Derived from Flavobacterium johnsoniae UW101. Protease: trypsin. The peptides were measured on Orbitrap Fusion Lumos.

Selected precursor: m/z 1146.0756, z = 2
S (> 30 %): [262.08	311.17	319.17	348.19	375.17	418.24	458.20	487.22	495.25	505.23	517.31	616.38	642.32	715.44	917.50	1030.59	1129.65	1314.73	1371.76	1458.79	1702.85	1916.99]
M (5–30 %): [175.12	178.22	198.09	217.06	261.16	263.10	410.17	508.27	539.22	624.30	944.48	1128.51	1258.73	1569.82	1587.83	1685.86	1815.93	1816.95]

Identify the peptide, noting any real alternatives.
M(+15.99)NITLDESGGQVLSDVVVVGSR (confidence 99%)

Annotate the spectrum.
y1 = 175.12; y3 = 319.17; y4 = 418.24; y5 = 517.31; y6 = 616.38; y7 = 715.44; y9 = 917.50; y10 = 1030.59; y11 = 1129.65; y13 = 1314.73; y14 = 1371.76; y15 = 1458.79; y16 = 1587.83; y17 = 1702.85; y18 = 1815.93; y19 = 1916.99; b2 = 262.08; b3 = 375.17; y16-H2O = 1569.82; b2-CH4SO = 198.09; b3-CH4SO = 311.17; b4-H2O = 458.20

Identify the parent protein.
TonB-dependent receptor (Fjoh_2466, A5FH32), residues 84 to 105.

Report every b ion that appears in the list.
b2 and b3.